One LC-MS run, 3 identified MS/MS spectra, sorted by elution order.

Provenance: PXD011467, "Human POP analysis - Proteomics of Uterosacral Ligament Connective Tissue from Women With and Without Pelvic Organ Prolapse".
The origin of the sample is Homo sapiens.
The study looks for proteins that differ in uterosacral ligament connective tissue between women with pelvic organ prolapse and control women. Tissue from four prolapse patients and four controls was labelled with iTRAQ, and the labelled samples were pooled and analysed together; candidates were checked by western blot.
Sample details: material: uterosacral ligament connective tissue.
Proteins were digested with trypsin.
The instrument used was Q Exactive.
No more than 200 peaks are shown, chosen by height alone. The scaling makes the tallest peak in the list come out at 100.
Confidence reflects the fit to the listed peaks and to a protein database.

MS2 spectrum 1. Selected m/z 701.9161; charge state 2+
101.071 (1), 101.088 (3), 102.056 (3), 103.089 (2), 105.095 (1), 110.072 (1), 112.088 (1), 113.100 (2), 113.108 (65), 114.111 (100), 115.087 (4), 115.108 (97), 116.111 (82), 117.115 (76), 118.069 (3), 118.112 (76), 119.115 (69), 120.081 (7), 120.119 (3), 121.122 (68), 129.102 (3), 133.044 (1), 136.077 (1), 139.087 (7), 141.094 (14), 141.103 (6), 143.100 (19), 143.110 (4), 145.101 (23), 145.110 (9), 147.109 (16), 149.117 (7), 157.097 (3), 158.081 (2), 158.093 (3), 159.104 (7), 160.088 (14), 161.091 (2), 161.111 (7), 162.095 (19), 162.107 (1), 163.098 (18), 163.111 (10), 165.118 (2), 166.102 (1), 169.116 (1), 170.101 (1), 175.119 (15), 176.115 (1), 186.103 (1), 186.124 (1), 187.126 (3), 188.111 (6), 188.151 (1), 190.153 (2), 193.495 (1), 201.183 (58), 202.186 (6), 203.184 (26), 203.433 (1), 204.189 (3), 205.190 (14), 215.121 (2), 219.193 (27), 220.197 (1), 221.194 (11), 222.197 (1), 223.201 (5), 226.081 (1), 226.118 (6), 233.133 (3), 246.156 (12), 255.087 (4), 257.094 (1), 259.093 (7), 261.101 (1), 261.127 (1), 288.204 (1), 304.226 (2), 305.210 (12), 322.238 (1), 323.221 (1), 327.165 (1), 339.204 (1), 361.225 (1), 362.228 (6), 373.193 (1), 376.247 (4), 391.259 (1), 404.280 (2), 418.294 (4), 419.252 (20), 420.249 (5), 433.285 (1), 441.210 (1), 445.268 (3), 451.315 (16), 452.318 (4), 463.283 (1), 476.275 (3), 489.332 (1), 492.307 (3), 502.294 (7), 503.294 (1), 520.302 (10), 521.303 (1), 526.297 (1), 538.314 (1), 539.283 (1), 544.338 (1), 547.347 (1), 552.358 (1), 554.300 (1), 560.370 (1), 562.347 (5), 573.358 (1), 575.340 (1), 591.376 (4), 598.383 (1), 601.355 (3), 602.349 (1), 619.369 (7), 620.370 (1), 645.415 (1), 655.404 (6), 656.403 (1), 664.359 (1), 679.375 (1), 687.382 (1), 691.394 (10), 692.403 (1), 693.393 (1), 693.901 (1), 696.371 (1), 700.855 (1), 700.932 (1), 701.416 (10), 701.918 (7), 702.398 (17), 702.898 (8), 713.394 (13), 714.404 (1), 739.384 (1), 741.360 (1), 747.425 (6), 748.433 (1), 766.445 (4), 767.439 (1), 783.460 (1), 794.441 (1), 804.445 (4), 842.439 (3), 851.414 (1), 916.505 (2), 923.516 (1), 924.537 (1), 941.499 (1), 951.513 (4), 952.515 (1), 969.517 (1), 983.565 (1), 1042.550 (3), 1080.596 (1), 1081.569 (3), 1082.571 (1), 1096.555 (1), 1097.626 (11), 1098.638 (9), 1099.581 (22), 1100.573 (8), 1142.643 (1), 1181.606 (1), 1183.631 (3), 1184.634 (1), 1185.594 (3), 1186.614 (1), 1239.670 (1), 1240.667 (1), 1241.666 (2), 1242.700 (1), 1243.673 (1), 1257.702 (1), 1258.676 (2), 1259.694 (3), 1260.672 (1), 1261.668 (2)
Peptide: (itraq8)-NTVQGFK(itraq8) at M+1
ID confidence: 0.99
Share of listed intensity explained: 53%
Taxon: Homo sapiens
Neutral mass: 1401.818 Da (M+1 peak)
Identified fragments: [(101.071, "imm. Q"), (113.108, "tag reporter"), (114.111, "tag reporter"), (115.108, "tag reporter"), (116.111, "tag reporter"), (117.115, "tag reporter"), (118.112, "tag reporter"), (119.115, "tag reporter"), (120.119, "tag reporter"), (121.122, "tag reporter"), (305.210, "tag ion"), (391.259, "a1"), (419.252, "b1"), (451.315, "y1"), (452.318, "y1 isotope"), (492.307, "a2"), (502.294, "b2-H2O"), (503.294, "b2-H2O isotope"), (520.302, "b2"), (521.303, "b2 isotope"), (591.376, "a3"), (598.383, "y2"), (601.355, "b3-H2O"), (619.369, "b3"), (620.370, "b3 isotope"), (655.404, "y3"), (656.403, "y3 isotope"), (701.416, "precursor++"), (701.918, "precursor++ isotope"), (747.425, "b4"), (748.433, "b4 isotope"), (783.460, "y4"), (804.445, "b5"), (923.516, "a6"), (951.513, "b6"), (952.515, "b6 isotope")]

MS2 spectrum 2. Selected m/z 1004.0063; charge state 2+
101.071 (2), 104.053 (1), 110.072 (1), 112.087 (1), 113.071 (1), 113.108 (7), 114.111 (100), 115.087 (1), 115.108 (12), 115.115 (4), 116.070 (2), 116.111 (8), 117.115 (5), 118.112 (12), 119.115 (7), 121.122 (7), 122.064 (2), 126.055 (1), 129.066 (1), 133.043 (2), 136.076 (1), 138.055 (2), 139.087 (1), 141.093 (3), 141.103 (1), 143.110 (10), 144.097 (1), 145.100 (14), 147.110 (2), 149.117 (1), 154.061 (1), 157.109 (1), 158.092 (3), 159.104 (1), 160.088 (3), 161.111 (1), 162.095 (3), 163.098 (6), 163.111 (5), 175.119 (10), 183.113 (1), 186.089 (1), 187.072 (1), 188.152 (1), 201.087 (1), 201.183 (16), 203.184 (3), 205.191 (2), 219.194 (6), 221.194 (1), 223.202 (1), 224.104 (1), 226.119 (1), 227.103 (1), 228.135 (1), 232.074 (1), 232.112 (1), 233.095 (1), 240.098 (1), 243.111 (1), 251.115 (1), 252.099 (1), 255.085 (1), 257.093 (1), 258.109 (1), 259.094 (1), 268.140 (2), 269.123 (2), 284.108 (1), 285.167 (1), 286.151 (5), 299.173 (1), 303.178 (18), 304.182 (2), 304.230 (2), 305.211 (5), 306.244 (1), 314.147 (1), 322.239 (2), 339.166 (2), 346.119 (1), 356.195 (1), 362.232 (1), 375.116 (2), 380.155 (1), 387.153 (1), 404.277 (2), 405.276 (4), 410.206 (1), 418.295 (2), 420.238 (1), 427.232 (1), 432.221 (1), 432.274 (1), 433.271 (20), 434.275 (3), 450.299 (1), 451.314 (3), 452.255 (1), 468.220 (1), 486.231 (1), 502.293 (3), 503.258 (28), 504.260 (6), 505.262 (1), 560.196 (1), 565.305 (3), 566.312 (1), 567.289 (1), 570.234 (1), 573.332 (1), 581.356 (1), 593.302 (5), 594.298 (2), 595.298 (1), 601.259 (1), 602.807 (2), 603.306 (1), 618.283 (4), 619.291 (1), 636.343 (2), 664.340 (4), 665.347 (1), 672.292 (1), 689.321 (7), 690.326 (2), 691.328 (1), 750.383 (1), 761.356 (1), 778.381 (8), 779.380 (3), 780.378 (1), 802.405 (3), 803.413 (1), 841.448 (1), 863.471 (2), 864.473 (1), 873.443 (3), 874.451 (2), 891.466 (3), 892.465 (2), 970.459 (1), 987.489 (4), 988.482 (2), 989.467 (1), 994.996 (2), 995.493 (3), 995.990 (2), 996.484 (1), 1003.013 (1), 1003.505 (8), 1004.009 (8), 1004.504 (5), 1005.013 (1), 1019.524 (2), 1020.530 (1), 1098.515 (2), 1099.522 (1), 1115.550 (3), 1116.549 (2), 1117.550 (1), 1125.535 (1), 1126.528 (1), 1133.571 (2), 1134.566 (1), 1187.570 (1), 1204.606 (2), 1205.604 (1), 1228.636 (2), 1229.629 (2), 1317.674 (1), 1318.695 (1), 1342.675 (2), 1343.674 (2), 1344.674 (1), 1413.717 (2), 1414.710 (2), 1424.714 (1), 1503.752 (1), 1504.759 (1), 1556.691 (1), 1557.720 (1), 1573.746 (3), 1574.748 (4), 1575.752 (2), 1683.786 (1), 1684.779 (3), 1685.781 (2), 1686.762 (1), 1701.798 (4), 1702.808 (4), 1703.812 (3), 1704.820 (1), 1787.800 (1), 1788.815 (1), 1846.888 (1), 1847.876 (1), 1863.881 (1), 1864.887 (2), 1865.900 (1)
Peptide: (itraq8)-QC(cam)ANLQNAIADAEQR at M+1
ID confidence: 0.99
Share of listed intensity explained: 70%
Taxon: Homo sapiens
Neutral mass: 2005.998 Da (M+1 peak)
Identified fragments: [(101.071, "imm. Q"), (112.087, "imm. R-NH3"), (113.108, "tag reporter"), (114.111, "tag reporter"), (115.108, "tag reporter"), (115.115, "tag reporter"), (116.111, "tag reporter"), (117.115, "tag reporter"), (118.112, "tag reporter"), (119.115, "tag reporter"), (121.122, "tag reporter"), (133.043, "imm. C(cam)"), (157.109, "y1-H2O"), (158.092, "y1-NH3"), (175.119, "y1"), (186.089, "internal-AN"), (187.072, "internal-AD"), (201.087, "internal-AE"), (228.135, "internal-NL"), (232.074, "internal-C(cam)A"), (240.098, "internal-EQ-H2O"), (243.111, "internal-QN"), (258.109, "internal-EQ"), (285.167, "y2-H2O"), (286.151, "y2-NH3"), (299.173, "internal-ANL"), (303.178, "y2"), (304.182, "y2 isotope"), (305.211, "tag ion"), (314.147, "internal-QNA"), (346.119, "internal-C(cam)AN"), (356.195, "internal-NLQ"), (387.153, "internal-ADAE"), (405.276, "a1"), (427.232, "internal-ANLQ"), (432.221, "y3"), (433.271, "b1"), (434.275, "b1 isotope"), (486.231, "y4-NH3"), (503.258, "y4"), (504.260, "y4 isotope"), (505.262, "y4 2nd isotope"), (565.305, "a2"), (566.312, "a2 isotope"), (593.302, "b2"), (601.259, "y5-NH3"), (618.283, "y5"), (619.291, "y5 isotope"), (636.343, "a3"), (664.340, "b3"), (665.347, "b3 isotope"), (672.292, "y6-NH3"), (689.321, "y6"), (690.326, "y6 isotope"), (691.328, "y6 2nd isotope"), (750.383, "a4"), (761.356, "b4-NH3"), (778.381, "b4"), (779.380, "b4 isotope"), (780.378, "b4 2nd isotope"), (802.405, "y7"), (803.413, "y7 isotope"), (863.471, "a5"), (864.473, "a5 isotope"), (873.443, "y8"), (874.451, "y8 isotope"), (891.466, "b5"), (892.465, "b5 isotope"), (970.459, "y9-NH3"), (987.489, "y9"), (994.996, "precursor-NH3++"), (995.493, "precursor-NH3++ isotope"), (995.990, "precursor-NH3++ 2nd isotope"), (996.484, "precursor-NH3++ 3rd isotope"), (1003.505, "precursor++"), (1004.009, "precursor++ isotope"), (1004.504, "precursor++ 2nd isotope"), (1005.013, "precursor++ 3rd isotope"), (1019.524, "b6"), (1020.530, "b6 isotope"), (1098.515, "y10-NH3"), (1099.522, "y10-NH3 isotope"), (1115.550, "y10"), (1116.549, "y10 isotope"), (1117.550, "y10 2nd isotope"), (1133.571, "b7"), (1134.566, "b7 isotope"), (1187.570, "b8-NH3"), (1204.606, "b8"), (1205.604, "b8 isotope"), (1228.636, "y11"), (1342.675, "y12"), (1343.674, "y12 isotope"), (1344.674, "y12 2nd isotope"), (1413.717, "y13"), (1414.710, "y13 isotope"), (1503.752, "b11"), (1504.759, "b11 isotope"), (1573.746, "y14"), (1574.748, "y14 isotope"), (1575.752, "y14 2nd isotope")]

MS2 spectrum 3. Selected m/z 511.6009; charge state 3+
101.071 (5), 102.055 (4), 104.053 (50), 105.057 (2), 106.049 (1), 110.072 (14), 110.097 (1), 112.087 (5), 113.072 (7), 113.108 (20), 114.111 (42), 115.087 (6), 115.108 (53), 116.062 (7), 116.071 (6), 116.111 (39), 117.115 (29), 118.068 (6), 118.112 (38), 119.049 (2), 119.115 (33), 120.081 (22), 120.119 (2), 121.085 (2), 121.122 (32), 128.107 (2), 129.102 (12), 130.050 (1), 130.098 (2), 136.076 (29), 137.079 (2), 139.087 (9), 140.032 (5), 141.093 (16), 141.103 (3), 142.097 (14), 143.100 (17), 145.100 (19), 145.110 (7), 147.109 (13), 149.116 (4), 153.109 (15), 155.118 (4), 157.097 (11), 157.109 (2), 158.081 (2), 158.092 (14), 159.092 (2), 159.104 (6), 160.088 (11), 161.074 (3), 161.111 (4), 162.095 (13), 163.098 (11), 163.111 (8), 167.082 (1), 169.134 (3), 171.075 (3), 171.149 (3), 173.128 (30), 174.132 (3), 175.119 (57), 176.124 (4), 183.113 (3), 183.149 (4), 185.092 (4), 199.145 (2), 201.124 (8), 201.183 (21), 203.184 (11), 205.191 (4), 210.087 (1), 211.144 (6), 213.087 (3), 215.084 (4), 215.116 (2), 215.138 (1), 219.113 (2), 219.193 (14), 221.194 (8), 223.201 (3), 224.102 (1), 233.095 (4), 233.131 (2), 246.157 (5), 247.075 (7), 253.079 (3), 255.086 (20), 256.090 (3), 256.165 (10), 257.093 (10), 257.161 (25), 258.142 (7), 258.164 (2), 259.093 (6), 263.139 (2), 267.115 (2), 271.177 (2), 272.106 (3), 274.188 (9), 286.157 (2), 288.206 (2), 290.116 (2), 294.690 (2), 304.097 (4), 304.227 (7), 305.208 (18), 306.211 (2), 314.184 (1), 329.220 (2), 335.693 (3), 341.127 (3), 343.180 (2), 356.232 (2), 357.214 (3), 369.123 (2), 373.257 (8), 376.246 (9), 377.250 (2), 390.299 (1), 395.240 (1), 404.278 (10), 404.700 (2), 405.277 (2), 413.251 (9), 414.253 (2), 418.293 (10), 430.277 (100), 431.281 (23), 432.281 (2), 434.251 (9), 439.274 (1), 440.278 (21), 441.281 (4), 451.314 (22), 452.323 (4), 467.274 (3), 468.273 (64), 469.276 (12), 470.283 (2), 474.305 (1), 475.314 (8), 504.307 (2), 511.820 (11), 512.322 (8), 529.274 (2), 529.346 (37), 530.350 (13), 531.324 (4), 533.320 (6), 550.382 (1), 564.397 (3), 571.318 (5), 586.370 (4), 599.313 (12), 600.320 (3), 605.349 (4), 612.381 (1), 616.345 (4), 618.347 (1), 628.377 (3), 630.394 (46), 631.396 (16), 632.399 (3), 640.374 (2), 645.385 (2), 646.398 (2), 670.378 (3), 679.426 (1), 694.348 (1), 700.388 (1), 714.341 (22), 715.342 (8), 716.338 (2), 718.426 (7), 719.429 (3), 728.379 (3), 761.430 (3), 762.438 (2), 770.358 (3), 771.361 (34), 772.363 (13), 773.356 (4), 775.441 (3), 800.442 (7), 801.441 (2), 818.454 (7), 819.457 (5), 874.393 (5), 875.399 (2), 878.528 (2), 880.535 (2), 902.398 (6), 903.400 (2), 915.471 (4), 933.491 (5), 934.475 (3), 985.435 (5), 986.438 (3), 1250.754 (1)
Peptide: (itraq8)-YMDGMTVGVVR at M+1
ID confidence: 0.99
Share of listed intensity explained: 63%
Taxon: Homo sapiens
Neutral mass: 1531.781 Da (M+1 peak)
Identified fragments: [(104.053, "imm. M"), (105.057, "imm. M isotope"), (112.087, "imm. R-NH3"), (113.108, "tag reporter"), (114.111, "tag reporter"), (115.108, "tag reporter"), (116.111, "tag reporter"), (117.115, "tag reporter"), (118.112, "tag reporter"), (119.115, "tag reporter"), (120.119, "tag reporter"), (121.122, "tag reporter"), (129.102, "internal-VG-CO"), (136.076, "imm. Y"), (137.079, "imm. Y isotope"), (157.097, "internal-VG"), (157.109, "y1-H2O"), (158.092, "y1-NH3"), (171.149, "internal-VV-CO"), (173.128, "internal-TV-CO"), (174.132, "internal-TV-CO isotope"), (175.119, "y1"), (176.124, "y1 isotope"), (183.113, "internal-TV-H2O"), (199.145, "internal-VV"), (201.124, "internal-TV"), (215.084, "internal-MT-H2O"), (233.095, "internal-MT"), (247.075, "internal-MD"), (256.165, "internal-VGV"), (257.161, "y2-NH3"), (258.142, "internal-TVG"), (258.164, "y2-NH3 isotope"), (272.106, "internal-GMT-H2O"), (274.188, "y2"), (290.116, "internal-GMT"), (304.097, "internal-MDG"), (356.232, "y3-NH3"), (357.214, "internal-TVGV"), (373.257, "y3"), (413.251, "y4-NH3"), (414.253, "y4-NH3 isotope"), (430.277, "y4"), (431.281, "y4 isotope"), (432.281, "y4 2nd isotope"), (440.278, "a1"), (441.281, "a1 isotope"), (468.273, "b1"), (469.276, "b1 isotope"), (470.283, "b1 2nd isotope"), (529.346, "y5"), (530.350, "y5 isotope"), (571.318, "a2"), (599.313, "b2"), (600.320, "b2 isotope"), (612.381, "y6-H2O"), (630.394, "y6"), (631.396, "y6 isotope"), (632.399, "y6 2nd isotope"), (714.341, "b3"), (715.342, "b3 isotope"), (761.430, "y7"), (762.438, "y7 isotope"), (771.361, "b4"), (772.363, "b4 isotope"), (800.442, "y8-H2O"), (801.441, "y8-H2O isotope"), (818.454, "y8"), (819.457, "y8 isotope"), (902.398, "b5"), (903.400, "b5 isotope"), (915.471, "y9-H2O"), (933.491, "y9"), (985.435, "b6-H2O"), (986.438, "b6-H2O isotope")]